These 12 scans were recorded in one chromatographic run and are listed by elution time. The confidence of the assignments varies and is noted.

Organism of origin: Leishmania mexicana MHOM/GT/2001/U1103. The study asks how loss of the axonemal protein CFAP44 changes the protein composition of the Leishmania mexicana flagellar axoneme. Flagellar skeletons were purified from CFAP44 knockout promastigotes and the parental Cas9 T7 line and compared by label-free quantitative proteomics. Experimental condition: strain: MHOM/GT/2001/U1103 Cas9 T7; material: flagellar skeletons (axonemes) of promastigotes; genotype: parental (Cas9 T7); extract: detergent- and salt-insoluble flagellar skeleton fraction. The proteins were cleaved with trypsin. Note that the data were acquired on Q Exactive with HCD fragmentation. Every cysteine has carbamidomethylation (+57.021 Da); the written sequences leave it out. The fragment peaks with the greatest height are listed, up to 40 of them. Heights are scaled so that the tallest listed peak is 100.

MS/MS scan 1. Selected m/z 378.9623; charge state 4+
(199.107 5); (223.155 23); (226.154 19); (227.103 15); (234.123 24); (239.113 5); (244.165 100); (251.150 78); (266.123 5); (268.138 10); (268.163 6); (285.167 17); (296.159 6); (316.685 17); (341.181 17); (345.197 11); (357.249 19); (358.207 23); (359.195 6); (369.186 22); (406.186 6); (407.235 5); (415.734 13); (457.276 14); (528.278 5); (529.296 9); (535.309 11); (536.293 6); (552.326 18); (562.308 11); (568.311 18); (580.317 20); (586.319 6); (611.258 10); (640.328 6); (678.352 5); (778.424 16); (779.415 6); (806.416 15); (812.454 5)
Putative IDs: {"LHQRPPTPEVNPK": "almost certain"}
Modifications: none
Precursor mass error: -0.5 ppm
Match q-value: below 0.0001
Neutral mass: 1511.820 Da
Labelled peaks:
| m/z | ion |
|---|---|
| 244.165 | y2 |
| 251.150 | b2 |
| 223.155 | a2 |
| 358.207 | y3 |
| 226.154 | y2-18 |
| 568.311 | y5-18 |
| 316.685 | b5(2+) |
| 341.181 | y3-17 |
| 285.167 | internal-QR |
| 227.103 | internal-PE |
| 457.276 | y4 |
| 415.734 | b7(2+) |
| 535.309 | b4 |
| 296.159 | internal-PPT |
| 586.319 | y5 |
| 266.123 | internal-HQ |
| 199.107 | internal-PT |
| 812.454 | b7-18 |

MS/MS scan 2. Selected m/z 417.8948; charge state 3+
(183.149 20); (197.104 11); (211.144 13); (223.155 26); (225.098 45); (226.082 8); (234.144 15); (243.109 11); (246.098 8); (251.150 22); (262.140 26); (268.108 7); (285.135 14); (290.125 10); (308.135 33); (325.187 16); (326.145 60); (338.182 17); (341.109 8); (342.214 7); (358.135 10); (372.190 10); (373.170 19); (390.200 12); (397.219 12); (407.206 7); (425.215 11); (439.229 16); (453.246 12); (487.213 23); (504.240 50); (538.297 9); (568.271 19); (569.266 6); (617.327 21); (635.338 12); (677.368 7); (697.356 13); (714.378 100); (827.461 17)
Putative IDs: {"VTSHLPINQDK": "almost certain"}
Modifications: none
Precursor mass error: +0.5 ppm
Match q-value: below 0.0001
Neutral mass: 1250.663 Da
Labelled peaks:
| m/z | ion |
|---|---|
| 714.378 | y6 |
| 326.145 | internal-TSH |
| 504.240 | y4 |
| 225.098 | internal-SH |
| 308.135 | internal-TSH-18 |
| 223.155 | internal-HL-28 |
| 262.140 | y2 |
| 487.213 | y4-17 |
| 251.150 | internal-HL |
| 617.327 | y5 |
| 183.149 | internal-LP-28 |
| 373.170 | y3-17 |
| 568.271 | internal-PINQD |
| 827.461 | y7 |
| 338.182 | internal-SHL |
| 325.187 | internal-PIN |
| 439.229 | internal-TSHL |
| 697.356 | y6-17 |
| 211.144 | internal-LP |
| 453.246 | internal-PINQ |
| 397.219 | a4 |
| 390.200 | y3 |
| 425.215 | b4 |
| 197.104 | internal-SH-28 |
| 243.109 | internal-NQ |
| 372.190 | y3-18 |
| 358.135 | internal-NQD |
| 538.297 | b5 |
| 407.206 | b4-18 |

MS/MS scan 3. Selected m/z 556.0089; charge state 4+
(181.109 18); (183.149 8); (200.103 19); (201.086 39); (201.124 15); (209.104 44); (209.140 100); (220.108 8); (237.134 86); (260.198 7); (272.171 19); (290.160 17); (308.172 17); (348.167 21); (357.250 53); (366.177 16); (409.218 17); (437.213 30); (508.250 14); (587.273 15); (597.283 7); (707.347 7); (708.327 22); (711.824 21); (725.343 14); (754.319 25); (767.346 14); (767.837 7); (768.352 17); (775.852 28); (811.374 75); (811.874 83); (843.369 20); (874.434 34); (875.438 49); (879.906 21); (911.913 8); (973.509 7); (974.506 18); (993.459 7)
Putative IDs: {"VAEVHAQAM(ox)EEERQYMQR": "about even"}
Neutral mass: 2220.006 Da
Labelled peaks:
| m/z | ion |
|---|---|
| 811.874 | y13-64(2+) iso1 |
| 811.374 | y13-64(2+) |
| 209.104 | y3-17(2+) |
| 708.327 | y5-17 |
| 879.906 | y14-64(2+) |
| 843.369 | y13(2+) |
| 725.343 | y5 |
| 911.913 | y14(2+) |
| 597.283 | y4 |
| 993.459 | y7-17 |

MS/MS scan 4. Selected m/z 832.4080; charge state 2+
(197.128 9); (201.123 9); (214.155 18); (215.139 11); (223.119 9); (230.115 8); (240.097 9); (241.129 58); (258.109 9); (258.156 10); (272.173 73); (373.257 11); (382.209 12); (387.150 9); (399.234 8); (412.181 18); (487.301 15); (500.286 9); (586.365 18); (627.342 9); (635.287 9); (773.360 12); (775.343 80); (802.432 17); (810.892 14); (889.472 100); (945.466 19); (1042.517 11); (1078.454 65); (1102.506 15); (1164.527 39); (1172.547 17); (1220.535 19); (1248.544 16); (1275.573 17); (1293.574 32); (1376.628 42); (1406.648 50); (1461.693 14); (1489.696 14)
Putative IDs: {"TRLECDSSEVAQLR": "almost certain"}
Modifications: only the fixed ones
Precursor mass error: +1.1 ppm
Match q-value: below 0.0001
Neutral mass: 1662.801 Da
Labelled peaks:
| m/z | ion |
|---|---|
| 889.472 | y8 |
| 775.343 | b6 |
| 1078.454 | b9 |
| 241.129 | b2-17 |
| 1406.648 | y12 |
| 1376.628 | b12 |
| 1164.527 | y10 |
| 1293.574 | y11 |
| 586.365 | y5 |
| 802.432 | y7 |
| 1275.573 | y11-18 |
| 1248.544 | b11 |
| 487.301 | y4 |
| 1489.696 | b13 |
| 1461.693 | a13 |
| 773.360 | y13-17(2+) |
| 258.156 | b2 |
| 500.286 | b4 |
| 399.234 | y3-17 |

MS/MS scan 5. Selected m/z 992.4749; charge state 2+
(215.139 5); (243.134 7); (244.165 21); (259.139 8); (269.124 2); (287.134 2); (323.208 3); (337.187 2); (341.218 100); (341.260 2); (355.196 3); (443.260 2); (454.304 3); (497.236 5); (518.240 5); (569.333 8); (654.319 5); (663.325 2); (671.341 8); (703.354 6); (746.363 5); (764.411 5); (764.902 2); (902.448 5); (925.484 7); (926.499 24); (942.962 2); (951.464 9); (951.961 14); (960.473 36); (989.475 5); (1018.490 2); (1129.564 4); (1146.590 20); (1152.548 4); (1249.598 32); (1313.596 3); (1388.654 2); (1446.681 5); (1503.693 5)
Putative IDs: {"QGTLDRPYSGVM(ox)NCLTR": "highly likely"}
Modifications: oxidation on M12
Precursor mass error: +2.5 ppm
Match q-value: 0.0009
Neutral mass: 1982.935 Da
Labelled peaks:
| m/z | ion |
|---|---|
| 960.473 | p-64(2+) |
| 1249.598 | y11-64 |
| 671.341 | b6 |
| 259.139 | a3 |
| 518.240 | y9-18(2+) |
| 989.475 | y9-64 |
| 654.319 | b6-17 |
| 746.363 | y6-64 |
| 902.448 | y8-64 |
| 497.236 | b5-18 |
| 1152.548 | y10-64 |
| 1313.596 | y11 |
| 1018.490 | b9 |
| 663.325 | y5 |
| 269.124 | b3-18 |
| 287.134 | b3 |

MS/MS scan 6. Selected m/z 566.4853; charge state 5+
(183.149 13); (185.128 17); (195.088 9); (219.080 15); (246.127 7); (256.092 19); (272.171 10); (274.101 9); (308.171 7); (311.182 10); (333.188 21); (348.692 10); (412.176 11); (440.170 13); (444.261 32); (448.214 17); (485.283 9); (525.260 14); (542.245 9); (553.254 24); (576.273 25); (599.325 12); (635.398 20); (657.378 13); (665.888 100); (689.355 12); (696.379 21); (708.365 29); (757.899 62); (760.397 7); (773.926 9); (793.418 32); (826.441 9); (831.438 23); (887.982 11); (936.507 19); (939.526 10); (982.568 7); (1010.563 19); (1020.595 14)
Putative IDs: {"GTDMGGMGHLPLDTDPGRPVKPNNVPR": "highly likely"}
Modifications: none
Precursor mass error: +1.5 ppm
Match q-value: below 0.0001
Neutral mass: 2827.390 Da
Labelled peaks:
| m/z | ion |
|---|---|
| 665.888 | y12(2+) |
| 444.261 | y12(3+) |
| 831.438 | y15(2+) |
| 696.379 | y6 |
| 635.398 | internal-PGRPVK |
| 936.507 | y17(2+) |
| 256.092 | b3-18 |
| 1020.595 | y9 |
| 657.378 | y12-17(2+) |
| 599.325 | y5 |
| 887.982 | y16(2+) |
| 311.182 | internal-PGR |
| 272.171 | y2 |
| 348.692 | y6(2+) |
| 195.088 | internal-GH |
| 274.101 | b3 |
| 773.926 | y14(2+) |
| 485.283 | y4 |
| 542.245 | internal-PLDTD |
| 308.171 | internal-GHL |

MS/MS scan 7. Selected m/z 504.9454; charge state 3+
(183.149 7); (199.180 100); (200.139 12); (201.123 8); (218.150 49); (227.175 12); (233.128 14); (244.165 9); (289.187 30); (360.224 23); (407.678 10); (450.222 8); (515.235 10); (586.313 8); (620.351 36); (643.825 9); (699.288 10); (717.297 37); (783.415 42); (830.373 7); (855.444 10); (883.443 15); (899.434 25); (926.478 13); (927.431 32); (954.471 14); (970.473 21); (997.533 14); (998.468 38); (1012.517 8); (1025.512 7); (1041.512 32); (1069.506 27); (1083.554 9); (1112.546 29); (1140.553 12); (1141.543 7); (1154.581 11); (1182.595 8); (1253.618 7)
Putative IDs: {"LIDGWRDSPIAAAK": "highly likely"}
Modifications: none
Precursor mass error: +3.1 ppm
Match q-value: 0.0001
Neutral mass: 1511.814 Da
Labelled peaks:
| m/z | ion |
|---|---|
| 199.180 | a2 |
| 218.150 | y2 |
| 289.187 | y3 |
| 360.224 | y4 |
| 200.139 | y2-18 |
| 227.175 | b2 |
| 515.235 | internal-DGWR |
| 643.825 | y12(2+) |
| 201.123 | y2-17 |
| 586.313 | y11(2+) |

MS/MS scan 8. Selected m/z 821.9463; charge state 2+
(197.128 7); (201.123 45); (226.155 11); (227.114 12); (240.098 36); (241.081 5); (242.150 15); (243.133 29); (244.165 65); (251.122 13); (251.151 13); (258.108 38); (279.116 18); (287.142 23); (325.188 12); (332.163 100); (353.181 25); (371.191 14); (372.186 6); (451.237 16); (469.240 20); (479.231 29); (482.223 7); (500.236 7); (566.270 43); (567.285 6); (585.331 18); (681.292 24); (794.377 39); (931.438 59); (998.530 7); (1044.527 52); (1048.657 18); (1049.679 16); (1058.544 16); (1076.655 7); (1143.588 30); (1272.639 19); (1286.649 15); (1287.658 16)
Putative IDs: {"SRLLDNEGIVEIER": "about even"}
Neutral mass: 1641.878 Da
Labelled peaks:
| m/z | ion |
|---|---|
| 585.331 | b5 |
| 1287.658 | y11 iso1 |
| 1058.544 | y9 |
| 1286.649 | y11 |
| 227.114 | b2-17 |
| 998.530 | b9 |
Likely interfering peptide: EQLEVLHIDNNYR, charge 2, m/z 821.91; its peaks: b2 258.108, b3 371.191, b4 500.236, y4 566.270, y5 681.292, y6 794.377, y7 931.438, y8 1044.527, y9 1143.588, y10 1272.639

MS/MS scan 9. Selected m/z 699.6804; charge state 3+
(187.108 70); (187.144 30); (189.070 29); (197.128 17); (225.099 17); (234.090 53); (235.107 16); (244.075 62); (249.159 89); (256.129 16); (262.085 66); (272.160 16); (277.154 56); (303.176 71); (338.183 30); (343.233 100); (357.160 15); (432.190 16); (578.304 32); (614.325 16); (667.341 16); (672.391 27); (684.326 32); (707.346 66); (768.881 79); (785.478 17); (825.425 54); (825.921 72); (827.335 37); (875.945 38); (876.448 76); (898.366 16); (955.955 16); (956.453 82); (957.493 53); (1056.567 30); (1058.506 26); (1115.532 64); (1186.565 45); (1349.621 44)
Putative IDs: {"SVCTLGIYAGPRDEFQQR": "highly likely"}
Modifications: only the fixed ones
Precursor mass error: +4.0 ppm
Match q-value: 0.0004
Neutral mass: 2096.019 Da
Labelled peaks:
| m/z | ion |
|---|---|
| 768.881 | y13(2+) |
| 876.448 | y15(2+) iso1 |
| 825.921 | y14(2+) iso1 |
| 303.176 | y2 |
| 187.108 | b2 |
| 707.346 | y5 |
| 1115.532 | y9-17 |
| 825.425 | y14(2+) |
| 1186.565 | y10-17 |
| 1349.621 | y11-17 |
| 875.945 | y15(2+) |
| 578.304 | y4 |
| 1058.506 | y8-17 |
| 955.955 | y16(2+) |
| 432.190 | internal-CTLG |
| 272.160 | internal-TLG |

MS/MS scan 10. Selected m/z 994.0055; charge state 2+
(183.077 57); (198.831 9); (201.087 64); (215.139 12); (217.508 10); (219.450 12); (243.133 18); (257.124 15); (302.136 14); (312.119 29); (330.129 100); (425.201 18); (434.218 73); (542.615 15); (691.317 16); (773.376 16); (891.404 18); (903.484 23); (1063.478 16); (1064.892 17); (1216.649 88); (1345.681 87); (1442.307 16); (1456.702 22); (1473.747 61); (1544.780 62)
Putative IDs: {"EAELAQEAELLRQETEK": "highly likely"}
Modifications: none
Precursor mass error: +3.0 ppm
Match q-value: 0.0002
Neutral mass: 1985.996 Da
Labelled peaks:
| m/z | ion |
|---|---|
| 330.129 | b3 |
| 1216.649 | y10 |
| 1345.681 | y11 |
| 201.087 | b2 |
| 1544.780 | y13 |
| 1473.747 | y12 |
| 183.077 | b2-18 |
| 312.119 | b3-18 |
| 903.484 | y7 |
| 1456.702 | y12-17 |
| 425.201 | b4-18 |
| 243.133 | internal-EL |
| 773.376 | y6-17 |
| 302.136 | a3 |
| 215.139 | internal-EL-28 |

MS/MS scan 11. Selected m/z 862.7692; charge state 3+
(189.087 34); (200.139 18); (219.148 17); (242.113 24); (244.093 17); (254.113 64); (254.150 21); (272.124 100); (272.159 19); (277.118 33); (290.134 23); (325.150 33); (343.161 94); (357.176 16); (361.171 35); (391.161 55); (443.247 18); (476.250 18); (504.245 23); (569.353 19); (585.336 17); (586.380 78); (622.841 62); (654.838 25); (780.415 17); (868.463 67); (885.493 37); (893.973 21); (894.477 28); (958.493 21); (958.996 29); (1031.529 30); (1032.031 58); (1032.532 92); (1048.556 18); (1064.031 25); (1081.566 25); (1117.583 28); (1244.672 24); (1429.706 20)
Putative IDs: {"TSTAVFENILSDM(ox)IYPSDVVGRR": "highly likely"}
Modifications: oxidation on M13
Precursor mass error: +2.4 ppm
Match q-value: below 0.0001
Neutral mass: 2585.286 Da
Labelled peaks:
| m/z | ion |
|---|---|
| 272.124 | b3-18 |
| 343.161 | b4-18 |
| 1032.532 | y18-64(2+) iso1 |
| 586.380 | y5 |
| 868.463 | y8-17 |
| 622.841 | y11-64(2+) |
| 1032.031 | y18-64(2+) |
| 391.161 | internal-FEN |
| 885.493 | y8 |
| 361.171 | b4 |
| 189.087 | b2 |
| 277.118 | internal-FE |
| 1031.529 | y9-17 |
| 654.838 | y11(2+) |
| 1064.031 | y18(2+) |
| 1244.672 | y11-64 |
| 504.245 | internal-FENI |
| 290.134 | b3 |
| 254.150 | internal-TAV-18 |
| 569.353 | y5-17 |
| 272.159 | internal-TAV |
| 1048.556 | y9 |
| 443.247 | y8(2+) |
| 244.093 | internal-EN |
| 357.176 | internal-ENI |

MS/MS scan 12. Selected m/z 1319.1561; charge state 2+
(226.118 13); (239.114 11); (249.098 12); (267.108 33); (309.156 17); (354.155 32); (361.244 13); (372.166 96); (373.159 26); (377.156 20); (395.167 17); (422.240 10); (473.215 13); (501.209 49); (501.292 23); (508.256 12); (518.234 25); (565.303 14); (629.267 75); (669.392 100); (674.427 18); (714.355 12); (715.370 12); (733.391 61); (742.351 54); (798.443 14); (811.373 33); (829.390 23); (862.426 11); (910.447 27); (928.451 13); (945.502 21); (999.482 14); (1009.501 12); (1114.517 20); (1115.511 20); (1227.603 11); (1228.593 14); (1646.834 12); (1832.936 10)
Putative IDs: {"AYHEQLSVADITNSVFEPAGM(ox)LTK": "highly likely"}
Modifications: oxidation on M21
Precursor mass error: +7.0 ppm
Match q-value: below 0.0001
Neutral mass: 2636.298 Da
Labelled peaks:
| m/z | ion |
|---|---|
| 669.392 | y7-64 |
| 372.166 | b3 |
| 629.267 | b5 |
| 733.391 | y7 |
| 742.351 | b6 |
| 501.209 | b4 |
| 267.108 | internal-HE |
| 811.373 | b7-18 |
| 354.155 | b3-18 |
| 910.447 | b8-18 |
| 829.390 | b7 |
| 945.502 | y9-64 |
| 1115.511 | b10 iso1 |
| 377.156 | internal-HEQ-18 |
| 1114.517 | b10 |
| 395.167 | internal-HEQ |
| 565.303 | y5 |
| 999.482 | b9 |
| 226.118 | internal-PAG |
| 361.244 | y3 |
| 473.215 | a4 |
| 928.451 | b8 |
| 714.355 | a6 |
| 249.098 | internal-HE-18 |
| 1009.501 | y9 |
| 1227.603 | b11 |
| 862.426 | y8 |
| 239.114 | internal-HE-28 |